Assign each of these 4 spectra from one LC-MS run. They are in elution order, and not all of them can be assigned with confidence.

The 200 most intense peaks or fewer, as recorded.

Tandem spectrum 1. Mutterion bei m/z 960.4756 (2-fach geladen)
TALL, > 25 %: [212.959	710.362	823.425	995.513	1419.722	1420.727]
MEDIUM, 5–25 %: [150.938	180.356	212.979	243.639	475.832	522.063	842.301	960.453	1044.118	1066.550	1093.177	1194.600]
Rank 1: VTN[Deamidated]GQPQQATAGAASGGYIK
P(correct): 85%
Theoretical neutral mass: 1918.9385 Da
Neutral mass: 1918.937 Da
Fragment ions:
710.36,y15^2
823.43,y9
995.51,y11
1066.55,y12
1194.60,y13
1419.72,y15
1420.73,y15 13C

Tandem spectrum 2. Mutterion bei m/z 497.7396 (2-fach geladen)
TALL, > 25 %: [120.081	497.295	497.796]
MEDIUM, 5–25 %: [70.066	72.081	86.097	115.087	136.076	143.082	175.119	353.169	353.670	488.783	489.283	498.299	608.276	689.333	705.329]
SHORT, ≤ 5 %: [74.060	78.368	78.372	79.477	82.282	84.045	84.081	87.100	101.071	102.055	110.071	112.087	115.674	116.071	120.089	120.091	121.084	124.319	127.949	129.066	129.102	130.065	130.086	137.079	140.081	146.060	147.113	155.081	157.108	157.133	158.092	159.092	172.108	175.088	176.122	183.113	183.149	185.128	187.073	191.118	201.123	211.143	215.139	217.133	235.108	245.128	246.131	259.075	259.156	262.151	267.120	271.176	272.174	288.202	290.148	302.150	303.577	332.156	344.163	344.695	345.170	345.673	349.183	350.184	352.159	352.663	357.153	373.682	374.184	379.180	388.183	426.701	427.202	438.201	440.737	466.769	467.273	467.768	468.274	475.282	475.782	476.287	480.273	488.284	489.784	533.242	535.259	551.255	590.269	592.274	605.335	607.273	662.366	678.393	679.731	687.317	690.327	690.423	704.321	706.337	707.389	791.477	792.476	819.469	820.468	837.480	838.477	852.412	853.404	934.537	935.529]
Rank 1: AAFPGW[Oxidation]SSR
P(correct): 70%
Neutral mass: 993.465 Da
Fragment ions:
70.07,immonium P
112.09,immonium R-NH3
115.09,a2
120.08,immonium F
121.08,immonium F 13C
143.08,b2
155.08,int PG
157.11,y1-H2O
158.09,y1-NH3
159.09,immonium W
175.12,y1
176.12,y1 13C
245.13,y2-NH3
246.13,y2-NH3 13C
262.15,y2
290.15,b3
302.15,int FPG
332.16,y3-NH3
344.16,y6-H2O^2
349.18,y3
350.18,y3 13C
353.17,y6^2
353.67,y6^2 13C
357.15,int PGW[Oxidation]
426.70,y7^2
427.20,y7^2 13C
533.24,y4-H2O
551.26,y4
590.27,y5-H2O
608.28,y5
687.32,y6-H2O
705.33,y6
706.34,y6 13C
852.41,y7

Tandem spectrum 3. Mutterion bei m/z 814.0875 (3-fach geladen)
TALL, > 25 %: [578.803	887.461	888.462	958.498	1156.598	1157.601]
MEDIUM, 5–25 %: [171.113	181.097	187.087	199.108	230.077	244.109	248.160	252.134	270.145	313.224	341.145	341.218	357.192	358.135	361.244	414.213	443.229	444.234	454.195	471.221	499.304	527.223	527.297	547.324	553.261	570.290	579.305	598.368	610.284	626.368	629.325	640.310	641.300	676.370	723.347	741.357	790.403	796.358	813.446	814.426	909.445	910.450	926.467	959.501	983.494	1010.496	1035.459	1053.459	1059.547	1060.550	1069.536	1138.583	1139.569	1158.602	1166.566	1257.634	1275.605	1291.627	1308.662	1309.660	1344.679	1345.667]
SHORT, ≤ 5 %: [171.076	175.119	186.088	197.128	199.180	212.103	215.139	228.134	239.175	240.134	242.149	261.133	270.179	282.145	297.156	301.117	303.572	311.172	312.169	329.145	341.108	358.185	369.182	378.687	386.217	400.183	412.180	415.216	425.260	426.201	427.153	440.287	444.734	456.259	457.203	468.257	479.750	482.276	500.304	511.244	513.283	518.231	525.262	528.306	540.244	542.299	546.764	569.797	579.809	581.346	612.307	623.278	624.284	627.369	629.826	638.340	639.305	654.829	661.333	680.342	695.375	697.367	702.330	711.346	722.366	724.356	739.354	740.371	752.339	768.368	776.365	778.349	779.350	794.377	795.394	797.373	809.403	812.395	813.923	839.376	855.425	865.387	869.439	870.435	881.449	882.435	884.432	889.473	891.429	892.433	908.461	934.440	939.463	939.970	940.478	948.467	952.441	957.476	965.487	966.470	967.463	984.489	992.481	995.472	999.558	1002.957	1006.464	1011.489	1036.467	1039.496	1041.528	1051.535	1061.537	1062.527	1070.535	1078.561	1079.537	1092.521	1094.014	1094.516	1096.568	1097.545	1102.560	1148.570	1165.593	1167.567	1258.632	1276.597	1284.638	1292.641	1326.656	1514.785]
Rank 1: GLWGLVN[Deamidated]NAGISTPTAPNEWLTK
P(correct): 60%
Other contenders: GLWGLVNN[Deamidated]AGISTPTAPNEWLTK (confidence 40%)
Neutral mass: 2439.241 Da
Fragment ions (best match):
171.11,b2
181.10,int TP-H2O
186.09,int NA
197.13,int LT-H2O
199.11,int TP
212.10,int PN
215.14,int LT
230.08,int N[Deamidated]N
242.15,int AGI
244.11,int WG
248.16,y2
252.13,int PTA-H2O
270.15,int PTA
270.18,int GLV
329.15,int VN[Deamidated]N
341.15,int PNE
357.19,b3
358.14,int N[Deamidated]NAG
361.24,y3
386.22,a4
400.18,int VN[Deamidated]NA
412.18,int APNE
414.21,b4
415.22,b4 13C
444.23,y7^2
444.73,y7^2 13C
456.26,int WGLV
479.75,y8^2
499.30,a5
500.30,a5 13C
527.22,int PNEW
527.30,b5
547.32,y4
569.80,y10-H2O^2
570.29,y10-NH3^2
578.80,y10^2
579.31,y10^2 13C
579.81,y10^2 13C2
598.37,a6
610.28,int PTAPNE
626.37,b6
627.37,b6 13C
629.33,y11^2
629.83,y11^2 13C
640.31,int PNEWL
676.37,y5
741.36,int PNEWLT
790.40,y6
887.46,y7
888.46,y7 13C
889.47,y7 13C2
908.46,b9-H2O
909.45,b9-NH3
910.45,b9-NH3 13C
926.47,b9
957.48,y18^2
958.50,y8
959.50,y8 13C
965.49,b10-H2O
966.47,b10-NH3
983.49,b10
984.49,b10 13C
1041.53,y9-H2O
1059.55,y9
1060.55,y9 13C
1078.56,b11-H2O
1096.57,b11
1138.58,y10-H2O
1139.57,y10-NH3
1156.60,y10
1157.60,y10 13C
1158.60,y10 13C2
1165.59,b12-H2O
1326.66,y12-H2O
1344.68,y12
1514.79,y14

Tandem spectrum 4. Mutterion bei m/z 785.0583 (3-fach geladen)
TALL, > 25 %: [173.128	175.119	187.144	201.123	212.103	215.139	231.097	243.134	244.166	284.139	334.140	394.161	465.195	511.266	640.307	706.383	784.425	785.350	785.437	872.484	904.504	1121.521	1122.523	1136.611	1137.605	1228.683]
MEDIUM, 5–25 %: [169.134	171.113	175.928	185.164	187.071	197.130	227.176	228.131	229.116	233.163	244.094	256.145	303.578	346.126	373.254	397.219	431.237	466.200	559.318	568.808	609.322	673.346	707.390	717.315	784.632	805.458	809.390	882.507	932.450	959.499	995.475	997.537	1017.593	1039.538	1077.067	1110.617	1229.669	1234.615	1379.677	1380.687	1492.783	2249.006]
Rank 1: TEYAIPWLNEPSFVFADVVR
P(correct): 90%
Theoretical neutral mass: 2352.1790 Da
Neutral mass: 2352.153 Da
Fragment ions:
175.12,y1
231.10,b2
334.14,int FAD
373.25,y3
394.16,b3
397.22,int IPW
465.20,b4
466.20,b4 13C
511.27,y9-H2O^2
559.32,y5
568.81,y10^2
640.31,int PWLNE
706.38,y6
707.39,y6 13C
805.46,y7
1039.54,y9
1136.61,y10
1137.61,y10 13C
1379.68,y12
1380.69,y12 13C
1492.78,y13

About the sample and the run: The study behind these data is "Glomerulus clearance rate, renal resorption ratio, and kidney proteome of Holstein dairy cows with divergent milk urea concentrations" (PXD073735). The sample material stems from Bos taurus. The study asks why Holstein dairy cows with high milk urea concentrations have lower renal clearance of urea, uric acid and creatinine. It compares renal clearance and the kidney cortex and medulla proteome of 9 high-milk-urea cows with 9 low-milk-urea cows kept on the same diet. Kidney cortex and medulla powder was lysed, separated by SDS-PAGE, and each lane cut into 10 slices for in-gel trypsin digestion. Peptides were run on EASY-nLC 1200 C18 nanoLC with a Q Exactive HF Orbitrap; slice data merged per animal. Experimental condition: strain: German Holstein; material: kidney cortex and medulla; medium: total mixed ration, 15% crude protein. For digestion, trypsin was used. The experiment used Q Exactive HF as its mass spectrometer.